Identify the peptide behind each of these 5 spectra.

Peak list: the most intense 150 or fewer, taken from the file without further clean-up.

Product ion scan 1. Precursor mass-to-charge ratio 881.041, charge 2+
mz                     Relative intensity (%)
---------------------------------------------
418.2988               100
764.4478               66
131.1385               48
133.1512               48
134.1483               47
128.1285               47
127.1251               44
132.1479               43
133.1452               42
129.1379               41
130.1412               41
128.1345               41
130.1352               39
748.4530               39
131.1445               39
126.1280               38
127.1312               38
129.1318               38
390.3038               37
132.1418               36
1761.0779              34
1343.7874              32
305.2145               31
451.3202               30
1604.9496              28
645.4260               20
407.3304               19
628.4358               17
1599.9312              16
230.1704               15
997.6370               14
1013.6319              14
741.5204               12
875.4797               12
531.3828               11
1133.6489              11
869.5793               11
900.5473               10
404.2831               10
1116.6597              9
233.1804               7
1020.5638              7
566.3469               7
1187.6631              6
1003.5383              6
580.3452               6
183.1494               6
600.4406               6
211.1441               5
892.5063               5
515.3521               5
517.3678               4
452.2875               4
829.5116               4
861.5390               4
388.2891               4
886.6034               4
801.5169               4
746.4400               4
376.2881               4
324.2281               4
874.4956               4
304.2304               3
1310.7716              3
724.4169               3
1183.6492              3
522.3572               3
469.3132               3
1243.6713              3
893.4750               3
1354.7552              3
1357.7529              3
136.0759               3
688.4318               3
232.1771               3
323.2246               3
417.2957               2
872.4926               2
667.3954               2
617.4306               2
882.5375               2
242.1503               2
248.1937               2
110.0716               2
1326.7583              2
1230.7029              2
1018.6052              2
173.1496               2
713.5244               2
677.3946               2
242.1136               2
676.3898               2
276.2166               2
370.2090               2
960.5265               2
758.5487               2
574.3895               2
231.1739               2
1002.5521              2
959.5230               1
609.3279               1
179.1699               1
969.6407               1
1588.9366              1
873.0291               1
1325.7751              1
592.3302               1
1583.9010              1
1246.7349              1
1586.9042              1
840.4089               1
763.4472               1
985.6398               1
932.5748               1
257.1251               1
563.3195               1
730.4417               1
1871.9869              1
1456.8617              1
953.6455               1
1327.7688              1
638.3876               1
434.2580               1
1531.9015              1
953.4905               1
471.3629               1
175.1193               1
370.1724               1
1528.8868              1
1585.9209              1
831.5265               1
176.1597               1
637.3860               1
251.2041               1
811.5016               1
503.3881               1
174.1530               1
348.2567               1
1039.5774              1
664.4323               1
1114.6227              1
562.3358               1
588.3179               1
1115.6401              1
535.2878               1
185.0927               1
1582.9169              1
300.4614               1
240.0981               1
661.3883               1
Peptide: (tmtpro)-LPILQQPTDK(tmtpro) [high, 95%]
Fragment assignments: 126.1280 reporter, 127.1251 reporter, 127.1312 reporter, 128.1285 reporter, 128.1345 reporter, 129.1318 reporter, 129.1379 reporter, 130.1352 reporter, 130.1412 reporter, 131.1385 reporter, 131.1445 reporter, 132.1418 reporter, 132.1479 reporter, 133.1452 reporter, 133.1512 reporter, 134.1483 reporter, 183.1494 PI-CO internal, 211.1441 PI internal, 242.1503 LQ internal, 257.1251 QQ internal, 305.2145 whole tag, 324.2281 PIL internal, 370.2090 LQQ internal, 390.3038 a1, 418.2988 b1, 451.3202 y1, 452.2875 PILQ internal, 515.3521 b2, 566.3469 y2, 580.3452 PILQQ internal, 600.4406 a3, 628.4358 b3, 667.3954 y3, 677.3946 PILQQP internal, 713.5244 a4, 741.5204 b4, 746.4400 y4-H2O, 764.4478 y4, 869.5793 b5, 874.4956 y5-H2O, 875.4797 y5-NH3, 892.5063 y5, 969.6407 a6, 997.6370 b6, 1002.5521 y6-H2O, 1003.5383 y6-NH3, 1020.5638 y6, 1115.6401 y7-H2O, 1133.6489 y7, 1246.7349 y8, 1310.7716 b9, 1325.7751 y9-H2O, 1326.7583 y9-NH3, 1327.7688 y9-NH3 13C, 1343.7874 y9, 1761.0779 precursor

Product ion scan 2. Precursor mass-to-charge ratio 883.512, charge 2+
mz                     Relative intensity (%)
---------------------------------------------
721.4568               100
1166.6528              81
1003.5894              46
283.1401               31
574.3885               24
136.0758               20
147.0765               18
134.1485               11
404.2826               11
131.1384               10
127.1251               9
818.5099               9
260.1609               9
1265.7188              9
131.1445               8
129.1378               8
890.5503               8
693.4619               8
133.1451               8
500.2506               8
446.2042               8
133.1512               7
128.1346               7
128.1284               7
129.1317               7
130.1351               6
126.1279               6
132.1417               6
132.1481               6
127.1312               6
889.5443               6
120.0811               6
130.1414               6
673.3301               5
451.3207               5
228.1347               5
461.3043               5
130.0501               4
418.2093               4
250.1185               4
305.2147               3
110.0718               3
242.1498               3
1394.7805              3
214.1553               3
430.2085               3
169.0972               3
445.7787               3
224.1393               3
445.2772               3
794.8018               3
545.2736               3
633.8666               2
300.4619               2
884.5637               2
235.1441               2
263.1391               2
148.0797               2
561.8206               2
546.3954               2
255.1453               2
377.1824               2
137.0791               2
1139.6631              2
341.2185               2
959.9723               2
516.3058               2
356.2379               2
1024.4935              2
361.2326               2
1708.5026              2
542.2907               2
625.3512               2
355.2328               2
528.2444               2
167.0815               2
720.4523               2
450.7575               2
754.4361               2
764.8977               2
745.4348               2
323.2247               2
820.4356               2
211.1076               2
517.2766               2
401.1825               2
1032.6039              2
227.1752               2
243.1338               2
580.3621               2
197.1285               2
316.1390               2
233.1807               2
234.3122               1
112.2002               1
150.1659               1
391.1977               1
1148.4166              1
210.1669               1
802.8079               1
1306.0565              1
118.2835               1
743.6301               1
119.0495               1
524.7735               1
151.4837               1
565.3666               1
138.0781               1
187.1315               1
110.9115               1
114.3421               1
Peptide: (tmtpro)-VGLFPANYVQLLQ [very high, 99%]
Fragment assignments: 120.0811 Imm-F, 126.1279 reporter, 127.1251 reporter, 127.1312 reporter, 128.1284 reporter, 128.1346 reporter, 129.1317 reporter, 129.1378 reporter, 130.1351 reporter, 130.1414 reporter, 131.1384 reporter, 131.1445 reporter, 132.1417 reporter, 132.1481 reporter, 133.1451 reporter, 133.1512 reporter, 134.1485 reporter, 136.0758 Imm-Y, 137.0791 Imm-Y 13C, 147.0765 y1, 148.0797 y1 13C, 169.0972 PA internal, 227.1752 LL internal, 228.1347 VQ internal, 235.1441 YV-CO internal, 242.1498 y2-H2O, 243.1338 y2-NH3, 260.1609 y2, 263.1391 YV internal, 283.1401 PAN internal, 305.2147 whole tag, 341.2185 VQL internal, 355.2328 y3-H2O, 377.1824 NYV internal, 391.1977 YVQ internal, 404.2826 b1, 430.2085 FPAN internal, 446.2042 PANY internal, 461.3043 b2, 545.2736 PANYV internal, 546.3954 a3, 574.3885 b3, 673.3301 PANYVQ internal, 693.4619 a4, 721.4568 b4, 818.5099 b5, 889.5443 b6, 1003.5894 b7, 1166.6528 b8, 1265.7188 b9

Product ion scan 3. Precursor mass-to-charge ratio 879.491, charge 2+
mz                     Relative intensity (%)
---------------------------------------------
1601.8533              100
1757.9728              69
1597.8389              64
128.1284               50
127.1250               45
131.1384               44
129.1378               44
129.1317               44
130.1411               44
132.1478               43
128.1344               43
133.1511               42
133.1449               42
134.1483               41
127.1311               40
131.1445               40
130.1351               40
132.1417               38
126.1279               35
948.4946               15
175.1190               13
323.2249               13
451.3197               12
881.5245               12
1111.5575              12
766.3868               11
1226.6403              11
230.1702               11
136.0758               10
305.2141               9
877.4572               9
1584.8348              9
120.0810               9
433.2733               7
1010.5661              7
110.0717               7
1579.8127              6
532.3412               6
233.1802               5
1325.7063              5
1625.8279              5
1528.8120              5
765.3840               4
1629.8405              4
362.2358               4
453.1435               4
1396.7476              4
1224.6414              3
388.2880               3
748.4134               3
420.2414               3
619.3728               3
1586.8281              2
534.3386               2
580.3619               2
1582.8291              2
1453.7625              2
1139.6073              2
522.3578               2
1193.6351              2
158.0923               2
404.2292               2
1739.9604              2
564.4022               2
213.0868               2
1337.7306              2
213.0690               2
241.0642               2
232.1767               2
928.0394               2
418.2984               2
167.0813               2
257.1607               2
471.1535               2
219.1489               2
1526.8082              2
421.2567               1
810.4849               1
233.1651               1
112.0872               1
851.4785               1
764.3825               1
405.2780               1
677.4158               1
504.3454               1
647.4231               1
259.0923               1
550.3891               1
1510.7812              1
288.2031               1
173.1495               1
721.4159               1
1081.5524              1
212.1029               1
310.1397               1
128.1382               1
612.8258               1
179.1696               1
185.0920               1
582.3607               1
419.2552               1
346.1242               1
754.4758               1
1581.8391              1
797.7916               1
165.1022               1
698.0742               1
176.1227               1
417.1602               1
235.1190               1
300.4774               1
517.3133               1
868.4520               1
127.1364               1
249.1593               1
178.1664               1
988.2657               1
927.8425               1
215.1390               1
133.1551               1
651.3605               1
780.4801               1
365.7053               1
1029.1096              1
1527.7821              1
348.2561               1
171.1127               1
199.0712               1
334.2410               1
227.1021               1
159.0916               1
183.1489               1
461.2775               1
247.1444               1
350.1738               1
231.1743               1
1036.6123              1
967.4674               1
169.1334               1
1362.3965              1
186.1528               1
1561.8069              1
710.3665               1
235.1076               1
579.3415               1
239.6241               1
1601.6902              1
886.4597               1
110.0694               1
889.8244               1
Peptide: (tmtpro)-GAVSEEAYILFVR [very high, 99%]
Fragment assignments: 112.0872 Imm-R-NH3, 120.0810 Imm-F, 126.1279 reporter, 127.1250 reporter, 127.1311 reporter, 127.1364 reporter, 128.1284 reporter, 128.1344 reporter, 128.1382 reporter, 129.1317 reporter, 129.1378 reporter, 130.1351 reporter, 130.1411 reporter, 131.1384 reporter, 131.1445 reporter, 132.1417 reporter, 132.1478 reporter, 133.1449 reporter, 133.1511 reporter, 133.1551 reporter, 134.1483 reporter, 136.0758 Imm-Y, 158.0923 y1-NH3, 175.1190 y1, 176.1227 y1 13C, 257.1607 y2-NH3, 305.2141 whole tag, 334.2410 a1, 346.1242 SEE internal, 362.2358 b1, 404.2292 y3-NH3, 405.2780 a2, 417.1602 SEEA internal, 421.2567 y3, 433.2733 b2, 461.2775 AYIL internal, 504.3454 a3, 517.3133 y4-NH3, 532.3412 b3, 534.3386 y4, 619.3728 b4, 647.4231 y5, 748.4134 b5, 810.4849 y6, 877.4572 b6, 881.5245 y7, 948.4946 b7, 1010.5661 y8, 1111.5575 b8, 1139.6073 y9, 1224.6414 b9, 1226.6403 y10, 1325.7063 y11, 1337.7306 b10, 1396.7476 y12, 1757.9728 precursor

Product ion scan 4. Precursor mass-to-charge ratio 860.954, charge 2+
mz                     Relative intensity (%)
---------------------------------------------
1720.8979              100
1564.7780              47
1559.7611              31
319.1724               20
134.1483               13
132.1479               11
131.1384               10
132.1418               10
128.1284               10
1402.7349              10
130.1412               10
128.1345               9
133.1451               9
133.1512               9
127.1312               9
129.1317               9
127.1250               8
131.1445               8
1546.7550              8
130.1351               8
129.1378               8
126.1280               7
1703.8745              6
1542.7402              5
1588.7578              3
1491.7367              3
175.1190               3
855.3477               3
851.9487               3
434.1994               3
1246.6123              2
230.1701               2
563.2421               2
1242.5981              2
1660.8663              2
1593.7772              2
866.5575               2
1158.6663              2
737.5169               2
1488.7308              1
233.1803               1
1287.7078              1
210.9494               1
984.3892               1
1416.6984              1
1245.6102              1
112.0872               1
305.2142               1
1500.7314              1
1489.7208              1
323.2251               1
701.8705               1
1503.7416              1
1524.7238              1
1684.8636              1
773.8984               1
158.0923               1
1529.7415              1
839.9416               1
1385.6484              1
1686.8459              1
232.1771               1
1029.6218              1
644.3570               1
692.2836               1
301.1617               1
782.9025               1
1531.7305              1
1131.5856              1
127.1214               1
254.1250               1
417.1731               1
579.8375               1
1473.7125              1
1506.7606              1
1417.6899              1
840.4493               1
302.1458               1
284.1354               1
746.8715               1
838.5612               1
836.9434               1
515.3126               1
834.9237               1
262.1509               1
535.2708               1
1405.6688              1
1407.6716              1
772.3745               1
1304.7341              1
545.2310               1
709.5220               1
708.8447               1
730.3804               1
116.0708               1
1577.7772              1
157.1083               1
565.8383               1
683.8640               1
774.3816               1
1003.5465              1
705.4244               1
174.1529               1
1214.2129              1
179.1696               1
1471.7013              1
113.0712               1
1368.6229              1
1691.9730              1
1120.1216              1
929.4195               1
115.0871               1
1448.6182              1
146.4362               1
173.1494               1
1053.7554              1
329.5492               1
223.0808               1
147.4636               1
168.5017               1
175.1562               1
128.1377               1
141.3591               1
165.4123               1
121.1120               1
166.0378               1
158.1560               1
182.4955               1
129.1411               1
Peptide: (tmtpro)-K(tmtpro)EYEEDGSR [very high, 99%]
Fragment assignments: 112.0872 Imm-R-NH3, 126.1280 reporter, 127.1214 reporter, 127.1250 reporter, 127.1312 reporter, 128.1284 reporter, 128.1345 reporter, 128.1377 reporter, 129.1317 reporter, 129.1378 reporter, 129.1411 reporter, 130.1351 reporter, 130.1412 reporter, 131.1384 reporter, 131.1445 reporter, 132.1418 reporter, 132.1479 reporter, 133.1451 reporter, 133.1512 reporter, 134.1483 reporter, 157.1083 y1-H2O, 158.0923 y1-NH3, 175.1190 y1, 262.1509 y2, 301.1617 y3-H2O, 302.1458 y3-NH3, 305.2142 whole tag, 319.1724 y3, 417.1731 y4-NH3, 434.1994 y4, 545.2310 y5-H2O, 563.2421 y5, 579.8375 b4++, 644.3570 b5++, 692.2836 y6, 701.8705 b6++, 709.5220 a1, 730.3804 b7++, 737.5169 b1, 773.8984 b8++, 838.5612 a2, 851.9487 precursor-H2O++, 855.3477 y7, 866.5575 b2, 984.3892 y8, 1029.6218 b3, 1158.6663 b4, 1287.7078 b5, 1402.7349 b6, 1720.8979 precursor

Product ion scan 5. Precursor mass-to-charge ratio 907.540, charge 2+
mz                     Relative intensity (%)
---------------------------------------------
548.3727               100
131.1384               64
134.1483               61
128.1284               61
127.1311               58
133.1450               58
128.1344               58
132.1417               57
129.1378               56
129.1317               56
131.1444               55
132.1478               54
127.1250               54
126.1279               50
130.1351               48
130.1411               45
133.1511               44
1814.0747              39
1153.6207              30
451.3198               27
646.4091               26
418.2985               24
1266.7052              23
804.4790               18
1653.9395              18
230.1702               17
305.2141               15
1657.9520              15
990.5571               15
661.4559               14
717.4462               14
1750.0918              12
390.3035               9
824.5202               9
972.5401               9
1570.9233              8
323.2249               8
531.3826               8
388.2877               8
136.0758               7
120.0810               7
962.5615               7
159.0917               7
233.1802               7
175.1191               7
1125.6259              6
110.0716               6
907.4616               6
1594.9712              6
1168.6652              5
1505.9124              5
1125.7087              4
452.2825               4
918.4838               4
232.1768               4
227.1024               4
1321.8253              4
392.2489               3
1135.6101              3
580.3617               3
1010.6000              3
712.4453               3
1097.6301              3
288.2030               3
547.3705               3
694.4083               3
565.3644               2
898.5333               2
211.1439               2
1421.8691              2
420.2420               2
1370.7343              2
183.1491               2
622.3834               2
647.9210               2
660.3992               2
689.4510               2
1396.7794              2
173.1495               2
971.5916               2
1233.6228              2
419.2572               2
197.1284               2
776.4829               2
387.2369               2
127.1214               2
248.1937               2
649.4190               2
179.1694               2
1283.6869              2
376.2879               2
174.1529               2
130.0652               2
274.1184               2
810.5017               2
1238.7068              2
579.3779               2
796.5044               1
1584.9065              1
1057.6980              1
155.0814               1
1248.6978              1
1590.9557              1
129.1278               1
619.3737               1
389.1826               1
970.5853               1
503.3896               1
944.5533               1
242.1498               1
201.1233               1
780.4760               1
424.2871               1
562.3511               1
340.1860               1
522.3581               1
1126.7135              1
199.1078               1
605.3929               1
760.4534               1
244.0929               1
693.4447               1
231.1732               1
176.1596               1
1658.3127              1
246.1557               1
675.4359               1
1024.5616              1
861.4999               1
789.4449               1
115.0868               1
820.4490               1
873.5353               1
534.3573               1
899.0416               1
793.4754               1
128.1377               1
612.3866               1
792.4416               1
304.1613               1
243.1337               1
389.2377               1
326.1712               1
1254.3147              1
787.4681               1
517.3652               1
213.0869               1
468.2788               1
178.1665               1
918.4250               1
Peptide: (tmtpro)-LLDASWYLPK(tmtpro) [very high, 99%]
Fragment assignments: 126.1279 reporter, 127.1214 reporter, 127.1250 reporter, 127.1311 reporter, 128.1284 reporter, 128.1344 reporter, 128.1377 reporter, 129.1278 reporter, 129.1317 reporter, 129.1378 reporter, 130.1351 reporter, 130.1411 reporter, 131.1384 reporter, 131.1444 reporter, 132.1417 reporter, 132.1478 reporter, 133.1450 reporter, 133.1511 reporter, 134.1483 reporter, 136.0758 Imm-Y, 159.0917 Imm-W, 183.1491 LP-CO internal, 211.1439 LP internal, 274.1184 SW internal, 305.2141 whole tag, 390.3035 a1, 418.2985 b1, 451.3198 y1, 503.3896 a2, 531.3826 b2, 548.3727 y2, 646.4091 b3, 661.4559 y3, 689.4510 a4, 717.4462 b4, 776.4829 a5, 804.4790 b5, 824.5202 y4, 898.5333 precursor-H2O++, 899.0416 precursor-H2O++ 13C, 962.5615 a6, 972.5401 b6-H2O, 990.5571 b6, 1010.6000 y5, 1097.6301 y6, 1125.6259 a7, 1135.6101 b7-H2O, 1153.6207 b7, 1168.6652 y7, 1238.7068 a8, 1248.6978 b8-H2O, 1266.7052 b8, 1283.6869 y8, 1396.7794 y9, 1814.0747 precursor

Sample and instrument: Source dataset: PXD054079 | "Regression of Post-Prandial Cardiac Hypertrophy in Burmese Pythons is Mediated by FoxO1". The biological source of the sample is Python bivittatus. The sample was digested using trypsin. MS used: Q Exactive HF-X. Peaks come from MaxQuant's processed lists, in which most multiply charged fragments are given as 1+.